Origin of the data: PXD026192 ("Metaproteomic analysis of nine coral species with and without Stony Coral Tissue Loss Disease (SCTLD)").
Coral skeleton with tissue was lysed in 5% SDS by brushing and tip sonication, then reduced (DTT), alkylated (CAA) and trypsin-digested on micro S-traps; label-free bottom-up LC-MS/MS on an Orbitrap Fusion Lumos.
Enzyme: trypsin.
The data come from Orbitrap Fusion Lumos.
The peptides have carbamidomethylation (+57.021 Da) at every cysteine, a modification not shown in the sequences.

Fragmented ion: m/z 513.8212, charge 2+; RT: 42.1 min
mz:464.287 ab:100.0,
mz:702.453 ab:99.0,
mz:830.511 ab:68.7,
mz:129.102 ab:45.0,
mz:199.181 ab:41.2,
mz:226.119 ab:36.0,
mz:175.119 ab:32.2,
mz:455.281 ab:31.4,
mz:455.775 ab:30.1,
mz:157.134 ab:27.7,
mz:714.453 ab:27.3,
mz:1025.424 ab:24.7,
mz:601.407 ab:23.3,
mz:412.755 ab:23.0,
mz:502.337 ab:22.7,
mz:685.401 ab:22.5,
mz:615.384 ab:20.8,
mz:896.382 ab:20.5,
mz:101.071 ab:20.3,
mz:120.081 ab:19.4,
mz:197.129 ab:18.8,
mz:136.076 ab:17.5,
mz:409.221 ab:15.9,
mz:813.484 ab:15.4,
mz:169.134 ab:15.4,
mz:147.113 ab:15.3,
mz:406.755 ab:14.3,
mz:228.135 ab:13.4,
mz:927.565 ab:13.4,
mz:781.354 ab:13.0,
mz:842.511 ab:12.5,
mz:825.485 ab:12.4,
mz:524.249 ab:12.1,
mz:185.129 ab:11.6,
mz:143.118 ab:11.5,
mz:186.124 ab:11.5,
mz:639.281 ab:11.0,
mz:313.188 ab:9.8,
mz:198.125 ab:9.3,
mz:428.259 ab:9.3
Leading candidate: VPQTVTLIR [very strong, 99%]
Calculated monoisotopic mass: 1025.6233 Da; Error: +4.4 ppm; Bonds covered: 6 of 8; Precursor neutral mass: 1025.628 Da
Interpreted peaks: [(175.119, "y1"), (502.337, "y4"), (601.407, "y5"), (702.453, "y6"), (830.511, "y7"), (927.565, "y8"), (464.287, "y8^2"), (197.129, "b2"), (813.484, "y7-NH3"), (406.755, "y7-H2O^2"), (455.281, "y8-H2O^2"), (455.775, "y8-NH3^2"), (169.134, "a2"), (198.125, "int(PQ-CO)"), (226.119, "int(PQ)"), (101.071, "imm Q")]